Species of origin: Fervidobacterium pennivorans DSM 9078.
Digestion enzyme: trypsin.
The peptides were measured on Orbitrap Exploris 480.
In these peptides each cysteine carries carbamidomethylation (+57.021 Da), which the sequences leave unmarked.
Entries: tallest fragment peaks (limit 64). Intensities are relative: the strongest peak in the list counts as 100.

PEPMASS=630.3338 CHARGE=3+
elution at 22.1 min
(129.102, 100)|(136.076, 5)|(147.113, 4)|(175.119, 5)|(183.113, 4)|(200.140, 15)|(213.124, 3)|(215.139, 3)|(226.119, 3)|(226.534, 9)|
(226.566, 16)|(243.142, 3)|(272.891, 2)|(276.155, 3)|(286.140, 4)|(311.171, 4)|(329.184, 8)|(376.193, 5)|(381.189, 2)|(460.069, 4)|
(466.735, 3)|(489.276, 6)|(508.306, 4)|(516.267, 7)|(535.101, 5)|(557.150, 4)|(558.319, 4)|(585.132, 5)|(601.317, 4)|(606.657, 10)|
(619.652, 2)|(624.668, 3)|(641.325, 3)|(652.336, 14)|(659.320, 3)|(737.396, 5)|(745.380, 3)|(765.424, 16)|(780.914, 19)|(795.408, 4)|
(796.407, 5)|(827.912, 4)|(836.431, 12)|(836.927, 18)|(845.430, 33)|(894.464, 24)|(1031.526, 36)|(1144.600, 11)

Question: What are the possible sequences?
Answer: {"AKESSNKIHELYINSR": "99%"}

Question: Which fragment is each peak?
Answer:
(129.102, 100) [n/a]|(136.076, 5) [imm Y]|(147.113, 4) [n/a]|(175.119, 5) [y1]|(183.113, 4) [b2-NH3]|(200.140, 15) [b2]|(213.124, 3) [n/a]|(215.139, 3) [n/a]|(226.119, 3) [n/a]|(226.534, 9) [n/a]|
(226.566, 16) [n/a]|(243.142, 3) [int. NK]|(272.891, 2) [n/a]|(276.155, 3) [n/a]|(286.140, 4) [n/a]|(311.171, 4) [b3-H2O]|(329.184, 8) [b3]|(376.193, 5) [y3]|(381.189, 2) [n/a]|(460.069, 4) [n/a]|
(466.735, 3) [n/a]|(489.276, 6) [y4]|(508.306, 4) [n/a]|(516.267, 7) [y8^2]|(535.101, 5) [n/a]|(557.150, 4) [n/a]|(558.319, 4) [n/a]|(585.132, 5) [n/a]|(601.317, 4) [n/a]|(606.657, 10) [y15^3]|
(619.652, 2) [n/a]|(624.668, 3) [precursor-NH3^3]|(641.325, 3) [n/a]|(652.336, 14) [y5]|(659.320, 3) [n/a]|(737.396, 5) [y12^2]|(745.380, 3) [b7]|(765.424, 16) [y6]|(780.914, 19) [y13^2]|(795.408, 4) [n/a]|
(796.407, 5) [n/a]|(827.912, 4) [n/a]|(836.431, 12) [y14-H2O^2]|(836.927, 18) [y14-NH3^2]|(845.430, 33) [y14^2]|(894.464, 24) [y7]|(1031.526, 36) [y8]|(1144.600, 11) [y9]